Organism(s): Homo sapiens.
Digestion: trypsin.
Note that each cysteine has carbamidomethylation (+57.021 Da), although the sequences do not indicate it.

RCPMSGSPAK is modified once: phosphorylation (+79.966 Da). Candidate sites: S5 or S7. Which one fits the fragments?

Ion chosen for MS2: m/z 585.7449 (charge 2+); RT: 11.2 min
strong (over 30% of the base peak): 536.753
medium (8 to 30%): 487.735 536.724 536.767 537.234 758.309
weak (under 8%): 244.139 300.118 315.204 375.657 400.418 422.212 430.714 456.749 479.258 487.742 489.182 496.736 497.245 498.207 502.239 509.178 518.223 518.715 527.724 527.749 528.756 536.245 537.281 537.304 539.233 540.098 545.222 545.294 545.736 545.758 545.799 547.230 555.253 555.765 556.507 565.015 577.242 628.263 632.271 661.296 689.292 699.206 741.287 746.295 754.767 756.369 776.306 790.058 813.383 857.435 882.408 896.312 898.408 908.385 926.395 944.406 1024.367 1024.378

The assignment to S7 agrees with y5 at 539.233, b5 at 632.271 and b6 at 689.292, while the assignment to S5 does not. Localized to S7: RCPMSGS[+79.9663]PAK.

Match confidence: confident
Fragment ions: b2-NH3 (300.118), y3 (315.204), prec-H3PO4++ (536.753), y5 (539.233), prec-NH3++ (577.242), b5 (632.271), a6 (661.296), b6 (689.292), y8-H3PO4 (756.369), b7-H3PO4 (758.309), b9-H3PO4 (926.395), b9 (1024.378)